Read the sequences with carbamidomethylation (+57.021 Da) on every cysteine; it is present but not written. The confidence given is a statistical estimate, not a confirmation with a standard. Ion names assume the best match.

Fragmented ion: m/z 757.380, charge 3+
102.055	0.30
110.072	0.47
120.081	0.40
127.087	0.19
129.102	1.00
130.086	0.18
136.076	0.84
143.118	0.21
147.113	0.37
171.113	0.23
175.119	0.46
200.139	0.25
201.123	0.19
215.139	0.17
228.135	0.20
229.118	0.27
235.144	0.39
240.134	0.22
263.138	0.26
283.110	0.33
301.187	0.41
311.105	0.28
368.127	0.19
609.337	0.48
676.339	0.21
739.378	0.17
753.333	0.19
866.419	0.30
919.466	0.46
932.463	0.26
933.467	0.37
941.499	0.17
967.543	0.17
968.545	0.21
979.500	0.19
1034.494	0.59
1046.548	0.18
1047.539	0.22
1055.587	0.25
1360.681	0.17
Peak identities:
175.119,y1
609.337,y5
919.466,y7
1034.494,y8
941.499,y15(2+)
753.333,b6
866.419,b7
979.500,b8
676.339,b11(2+)
739.378,y6-NH3
102.055,imm. E
110.072,imm. H
120.081,imm. F
136.076,imm. Y
ID: VCEHLNLLEKDYFGLTYR
ID confidence: fairly high, 90%
Other contenders: none
PTMs: only the fixed ones | Intensity explained: 42% | Backbone bonds with an ion: 8 of 17 | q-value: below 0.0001 | Measured neutral mass: 2269.118 Da | Order not shown by the fragments: V1-E3, H4-N6, E9-K10, Y12-F13, G14-Y17

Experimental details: Taxonomy: Mus musculus. The proteins had been digested by trypsin.